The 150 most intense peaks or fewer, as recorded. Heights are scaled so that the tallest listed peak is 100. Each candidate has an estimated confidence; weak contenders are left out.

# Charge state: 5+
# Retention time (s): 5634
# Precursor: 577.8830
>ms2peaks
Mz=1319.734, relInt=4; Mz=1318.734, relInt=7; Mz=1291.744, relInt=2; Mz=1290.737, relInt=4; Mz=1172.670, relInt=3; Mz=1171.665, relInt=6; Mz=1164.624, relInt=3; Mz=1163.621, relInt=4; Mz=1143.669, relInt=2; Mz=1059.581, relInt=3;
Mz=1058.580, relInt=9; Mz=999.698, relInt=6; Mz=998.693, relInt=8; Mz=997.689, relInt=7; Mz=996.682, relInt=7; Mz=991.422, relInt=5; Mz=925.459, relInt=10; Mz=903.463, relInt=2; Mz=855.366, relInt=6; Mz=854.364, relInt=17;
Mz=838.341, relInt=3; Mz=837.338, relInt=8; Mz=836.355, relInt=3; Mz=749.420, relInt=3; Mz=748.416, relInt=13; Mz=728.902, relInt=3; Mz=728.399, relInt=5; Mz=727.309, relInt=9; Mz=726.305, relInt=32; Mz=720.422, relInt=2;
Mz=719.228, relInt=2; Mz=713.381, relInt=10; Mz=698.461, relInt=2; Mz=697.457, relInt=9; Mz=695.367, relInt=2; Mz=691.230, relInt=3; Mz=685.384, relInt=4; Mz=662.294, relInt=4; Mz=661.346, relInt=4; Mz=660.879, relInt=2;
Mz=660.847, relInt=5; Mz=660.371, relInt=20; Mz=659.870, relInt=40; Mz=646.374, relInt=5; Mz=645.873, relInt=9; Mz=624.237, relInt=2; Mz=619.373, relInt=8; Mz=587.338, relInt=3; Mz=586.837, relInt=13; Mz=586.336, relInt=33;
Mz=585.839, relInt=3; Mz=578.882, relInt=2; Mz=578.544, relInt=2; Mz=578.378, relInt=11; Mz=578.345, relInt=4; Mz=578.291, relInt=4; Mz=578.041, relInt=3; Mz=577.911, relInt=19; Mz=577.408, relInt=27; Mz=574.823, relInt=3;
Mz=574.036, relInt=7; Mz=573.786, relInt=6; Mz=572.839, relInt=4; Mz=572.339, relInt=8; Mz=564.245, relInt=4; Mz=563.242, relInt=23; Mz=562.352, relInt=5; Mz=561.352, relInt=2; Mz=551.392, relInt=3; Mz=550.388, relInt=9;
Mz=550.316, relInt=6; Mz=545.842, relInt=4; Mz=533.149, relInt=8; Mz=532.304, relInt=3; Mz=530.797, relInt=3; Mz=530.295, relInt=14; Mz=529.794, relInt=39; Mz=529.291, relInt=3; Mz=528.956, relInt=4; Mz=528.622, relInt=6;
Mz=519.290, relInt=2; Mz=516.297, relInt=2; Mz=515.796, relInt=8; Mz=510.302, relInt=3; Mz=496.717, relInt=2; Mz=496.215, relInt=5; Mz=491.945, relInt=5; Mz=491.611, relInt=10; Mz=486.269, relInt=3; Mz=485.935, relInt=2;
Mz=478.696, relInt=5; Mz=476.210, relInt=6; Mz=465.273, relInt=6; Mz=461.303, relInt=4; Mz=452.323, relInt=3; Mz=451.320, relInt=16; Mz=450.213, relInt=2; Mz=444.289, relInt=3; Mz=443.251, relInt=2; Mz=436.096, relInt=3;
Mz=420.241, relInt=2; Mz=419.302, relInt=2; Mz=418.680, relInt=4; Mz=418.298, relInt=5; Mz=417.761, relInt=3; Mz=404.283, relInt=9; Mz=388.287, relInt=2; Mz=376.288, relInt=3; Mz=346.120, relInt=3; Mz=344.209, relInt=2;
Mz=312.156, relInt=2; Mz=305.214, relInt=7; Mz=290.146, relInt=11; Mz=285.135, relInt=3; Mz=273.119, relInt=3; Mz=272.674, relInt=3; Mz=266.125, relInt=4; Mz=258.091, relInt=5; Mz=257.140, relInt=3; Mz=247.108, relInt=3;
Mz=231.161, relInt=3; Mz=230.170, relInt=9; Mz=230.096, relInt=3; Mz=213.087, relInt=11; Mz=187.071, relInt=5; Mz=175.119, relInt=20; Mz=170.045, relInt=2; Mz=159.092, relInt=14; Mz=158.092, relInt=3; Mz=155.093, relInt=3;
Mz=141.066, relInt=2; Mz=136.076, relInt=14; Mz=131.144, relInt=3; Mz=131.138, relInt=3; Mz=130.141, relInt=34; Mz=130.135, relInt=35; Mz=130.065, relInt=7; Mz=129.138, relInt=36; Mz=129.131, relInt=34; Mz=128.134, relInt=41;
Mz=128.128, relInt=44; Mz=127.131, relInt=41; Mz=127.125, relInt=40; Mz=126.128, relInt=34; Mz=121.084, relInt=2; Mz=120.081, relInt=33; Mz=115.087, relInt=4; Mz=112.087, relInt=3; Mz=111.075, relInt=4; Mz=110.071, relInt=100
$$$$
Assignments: y1 +K(tmtpro) at 451.320, y2 +V at 550.388, y3 +F at 697.457, y4²⁺ +H at 417.761, y7²⁺ +GAG at 510.302, y8²⁺ +E at 574.823, y10²⁺ +GD at 660.847, b1 +(tmtpro)-V at 404.283, b2 +G at 461.303, b3 +T at 562.352, b4 +G at 619.373, b5 +E at 748.416, a1 at 376.288, a5 at 720.422, internal-AGH at 266.125, internal-C(cam)C(cam)D at 436.096, internal-PC(cam)C(cam)D at 533.149, internal-PC(cam)C(cam)DW at 719.228, immonium H at 110.071, immonium F at 120.081, immonium W at 159.092, tag ion at 305.214, tag reporter at 126.128, tag reporter at 127.125, tag reporter at 127.131, tag reporter at 128.128, tag reporter at 128.134, tag reporter at 129.131, tag reporter at 129.138, tag reporter at 130.135, tag reporter at 130.141, tag reporter at 131.138, tag reporter at 131.144, immonium H iso1 at 111.075, immonium F iso1 at 121.084, y1 iso1 at 452.323, y2 iso1 at 551.392, y10²⁺ iso1 at 661.346, y3 iso1 at 698.461, b5 iso1 at 749.420
Peptide call: (tmtpro)-VGTGEPC(cam)C(cam)DWVGDEGAGHFVK(tmtpro)
Conf.: 99%
Alternative assignments: n/a
Monoisotopic mass: 2884.3769 Da | Intensity explained: 46% | Measured neutral mass: 2884.379 Da | Residues the ladder does not order: P6-V11, G12-D13, G15-G17
Probable co-eluting peptide: (tmtpro)-RPELEEIFHQYSGEDR/4 at m/z 578.04, with y1 at 175.119, y2 at 290.146, y4 at 476.210, y5 at 563.242, y6 at 726.305, y7 at 854.364, y8 at 991.422, b6 at 1058.580, b7 at 1171.665, b8 at 1318.734

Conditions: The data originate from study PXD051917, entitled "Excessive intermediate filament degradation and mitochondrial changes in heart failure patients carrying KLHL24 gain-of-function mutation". In terms of species, the sample is from Homo sapiens. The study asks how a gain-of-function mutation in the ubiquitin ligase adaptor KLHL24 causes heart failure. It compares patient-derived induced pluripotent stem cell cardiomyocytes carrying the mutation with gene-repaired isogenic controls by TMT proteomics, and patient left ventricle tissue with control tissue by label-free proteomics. Proteins were proteolysed with trypsin. These are HCD spectra acquired on Orbitrap Exploris 480.